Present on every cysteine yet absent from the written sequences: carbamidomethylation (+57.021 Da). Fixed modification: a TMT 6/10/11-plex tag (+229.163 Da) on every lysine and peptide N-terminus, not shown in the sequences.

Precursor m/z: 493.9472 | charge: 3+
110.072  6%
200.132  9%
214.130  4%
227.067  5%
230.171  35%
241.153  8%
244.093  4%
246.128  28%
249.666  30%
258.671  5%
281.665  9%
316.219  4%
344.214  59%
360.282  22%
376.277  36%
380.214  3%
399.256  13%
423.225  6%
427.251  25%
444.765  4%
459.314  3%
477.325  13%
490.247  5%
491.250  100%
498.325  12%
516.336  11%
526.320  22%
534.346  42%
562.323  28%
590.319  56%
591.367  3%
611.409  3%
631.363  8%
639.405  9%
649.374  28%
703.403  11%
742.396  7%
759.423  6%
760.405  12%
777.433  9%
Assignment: NM(ox)VLQN(deam)GTK
Estimated confidence: 0.99
Elemental formula: C57[13C]8H112N14[15N]2O20S; Calculated mass: 1478.8169 Da; Mass error: +2.0 ppm; Source protein: Lysosome membrane protein 2 (Scarb2, O35114); Protein positions: 40-48
Matched peaks: 376.277: y1 | 477.325: y2 | 534.346: y3 | 649.374: y4 | 777.433: y5 | 344.214: b1 | 491.250: b2 | 590.319: b3 | 703.403: b4 | 459.314: y2-H2O | 516.336: y3-H2O | 258.671: y3-H2O 2+ | 631.363: y4-H2O | 759.423: y5-H2O | 760.405: y5-NH3 | 380.214: y5-H2O 2+ | 427.251: b2-CH4SO | 526.320: b3-CH4SO | 639.405: b4-CH4SO | 316.219: a1 | 562.323: a3 | 244.093: internal-QN(deam) | 230.171: cleaved tag

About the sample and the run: The sample material stems from Mus musculus. Sample conditions: strain: C57BL/6J; material: pancreatic islets.